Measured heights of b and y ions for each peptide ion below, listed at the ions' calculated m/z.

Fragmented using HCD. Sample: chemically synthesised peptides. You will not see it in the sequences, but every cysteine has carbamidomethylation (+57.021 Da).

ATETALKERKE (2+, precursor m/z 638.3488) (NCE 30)
<pre>
173.09/14.0 b2
302.13/16.0 b3
474.22/22.0 b5
487.79/63.0 y8^2
552.31/63.0 y9^2
561.30/29.0 y4
564.82/100.0 b10^2
602.83/35.0 y10^2
689.39/63.0 y5
802.48/50.0 y6
873.52/39.0 y7
974.56/34.0 y8
1103.61/26.0 y9
</pre>

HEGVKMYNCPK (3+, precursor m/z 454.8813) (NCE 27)
<pre>
147.11/16.7 y1
244.17/33.3 y2
267.11/40.0 b2
324.13/16.7 b3
341.67/33.3 b6^2
404.20/33.3 y3
406.68/6.7 y6^2
423.20/73.3 b4
470.72/20.0 y7^2
480.22/6.7 b8^2
518.24/43.3 y4
520.26/13.3 y8^2
548.77/23.3 y9^2
551.29/30.0 b5
613.29/46.7 y10^2
681.30/100.0 y5
812.34/56.7 y6
</pre>

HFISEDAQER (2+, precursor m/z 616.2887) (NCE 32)
<pre>
175.12/10.0 y1
285.13/80.0 b2
304.16/1.0 y2
398.22/10.0 b3
432.22/1.0 y3
485.25/2.0 b4
503.26/26.0 y4
618.28/9.0 y5
729.32/5.0 b6
747.33/6.0 y6
800.36/1.0 b7
834.36/52.0 y7
947.44/100.0 y8
1094.51/54.0 y9
</pre>

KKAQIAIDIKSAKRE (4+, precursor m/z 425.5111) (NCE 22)
<pre>
129.10/11.5 b2^2
295.67/7.7 y5^2
320.71/3.8 b6^2
353.88/3.8 y9^3
359.71/3.8 y6^2
377.56/3.8 y10^3
416.26/100.0 y7^2
434.77/50.0 b8^2
473.77/19.2 y8^2
524.31/3.8 y14^3
530.31/46.1 y9^2
565.83/30.8 y10^2
590.33/11.5 y5
</pre>

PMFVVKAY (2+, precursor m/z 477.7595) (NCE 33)
<pre>
182.08/49.0 y1
229.10/100.0 b2
253.12/26.0 y2
363.71/1.0 y6^2
376.17/56.0 b3
381.21/95.0 y3
387.22/6.0 b7^2
429.23/2.0 y7^2
475.24/38.0 b4
480.28/47.0 y4
574.31/13.0 b5
579.35/22.0 y5
726.42/53.0 y6
773.44/4.0 b7
857.46/19.0 y7
</pre>

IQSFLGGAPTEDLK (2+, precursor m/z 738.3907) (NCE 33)
<pre>
147.11/10.0 y1
242.15/100.0 b2
260.20/18.0 y2
329.18/38.0 b3
375.22/15.0 y3
387.21/3.0 y7^2
444.23/2.0 y9^2
476.25/14.0 b4
504.27/9.0 y4
589.33/2.0 b5
605.31/4.0 y5
702.37/87.0 y6
703.38/19.0 b7
773.40/12.0 y7
774.41/4.0 b8
830.43/25.0 y8
887.45/97.0 y9
1000.53/39.0 y10
1147.60/16.0 y11
1234.63/52.0 y12
</pre>

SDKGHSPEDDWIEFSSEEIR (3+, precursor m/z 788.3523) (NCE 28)
<pre>
175.12/9.0 y1
203.07/2.0 b2
288.20/9.0 y2
355.17/1.0 b7^2
360.68/2.0 y6^2
417.25/6.0 y3
419.69/1.0 b8^2
434.21/3.0 y7^2
477.20/6.0 b9^2
525.24/7.0 b5
534.72/13.0 b10^2
546.29/9.0 y4
555.28/3.0 y9^2
612.27/10.0 b6
627.75/58.0 b11^2
633.32/27.0 y5
684.30/40.0 b12^2
720.35/56.0 y6
748.82/34.0 b13^2
822.35/11.0 b14^2
838.37/3.0 b8
865.87/7.0 b15^2
867.42/77.0 y7
876.39/4.0 y14^2
919.91/2.0 y15^2
953.40/5.0 b9
996.46/100.0 y8
1038.43/1.0 b18^2
1068.42/12.0 b10
1109.55/19.0 y9
1254.50/16.0 b11
1295.63/2.0 y10
1367.59/6.0 b12
</pre>

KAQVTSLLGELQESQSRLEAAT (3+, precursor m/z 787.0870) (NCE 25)
<pre>
120.07/41.6 y1
191.10/26.0 y2
200.14/3.9 b2
262.14/6.5 y3
328.20/3.9 b3
391.18/5.2 y4
421.26/5.2 b8^2
427.27/14.3 b4
449.77/6.5 b9^2
504.27/5.2 y5
514.29/31.2 b10^2
528.31/5.2 b5
570.83/26.0 b11^2
610.30/3.9 y11^2
615.35/9.1 b6
634.86/15.6 b12^2
660.37/10.4 y6
666.84/5.2 y12^2
699.39/28.6 b13^2
728.43/26.0 b7
742.90/7.8 b14^2
747.40/48.0 y7
841.51/40.3 b8
850.45/6.5 b16^2
875.46/37.7 y8
898.54/15.6 b9
928.50/32.5 b17^2
962.49/41.6 y9
967.00/18.2 y18^2
985.04/31.2 b18^2
1027.58/68.8 b10
1049.56/100.0 b19^2
1085.08/68.8 b20^2
1091.53/28.6 y10
1120.60/35.1 b21^2
1140.66/23.4 b11
1219.59/11.7 y11
1268.72/6.5 b12
</pre>

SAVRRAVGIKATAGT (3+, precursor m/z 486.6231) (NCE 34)
<pre>
120.07/74.0 y1
159.08/100.0 b2
177.09/42.0 y2
248.12/2.0 y3
285.68/11.0 b5^2
321.20/3.0 b6^2
349.17/2.0 y4
370.73/1.0 b7^2
399.24/13.0 b8^2
455.78/31.0 b9^2
519.83/86.0 b10^2
555.35/67.0 b11^2
605.87/38.0 b12^2
641.38/55.0 b6
661.39/6.0 y7
669.90/60.0 b14^2
718.41/2.0 y8
910.56/5.0 b9
</pre>

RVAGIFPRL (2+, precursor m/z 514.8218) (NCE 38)
<pre>
132.10/9.0 y1
249.16/1.0 b5^2
256.18/4.0 b2
288.20/1.0 y2
327.21/3.0 b3
384.24/16.0 b4
385.26/13.0 y3
449.27/26.0 b8^2
497.32/66.0 b5
532.32/14.0 y4
644.39/100.0 b6
702.43/17.0 y6
741.44/13.0 b7
773.47/61.0 y7
872.54/32.0 y8
</pre>

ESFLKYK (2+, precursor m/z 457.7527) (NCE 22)
<pre>
147.11/37.5 y1
217.08/37.5 b2
310.18/56.2 y2
349.72/50.0 y5^2
364.15/12.5 b3
393.23/62.5 y6^2
438.27/93.8 y3
551.36/68.8 y4
698.42/100.0 y5
768.39/25.0 b6
785.46/31.2 y6
</pre>

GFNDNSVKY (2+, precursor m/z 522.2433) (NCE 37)
<pre>
182.08/27.0 y1
205.10/25.0 b2
310.18/100.0 y2
319.14/3.0 b3
409.24/12.0 y3
434.17/3.0 b4
496.28/11.0 y4
610.32/11.0 y5
725.35/11.0 y6
839.39/24.0 y7
</pre>

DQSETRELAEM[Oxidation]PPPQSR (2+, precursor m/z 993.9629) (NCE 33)
<pre>
175.12/8.3 y1
584.32/8.3 y5
681.37/50.0 y6
764.38/41.7 y13^2
828.40/16.7 y7
936.45/100.0 y16^2
1159.52/25.0 b10
1306.56/16.7 b11
</pre>

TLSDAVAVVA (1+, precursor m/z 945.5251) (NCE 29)
<pre>
215.14/13.3 b2
417.20/21.7 b4
488.24/57.8 b5
587.30/68.7 b6
658.34/100.0 b7
757.41/31.3 b8
</pre>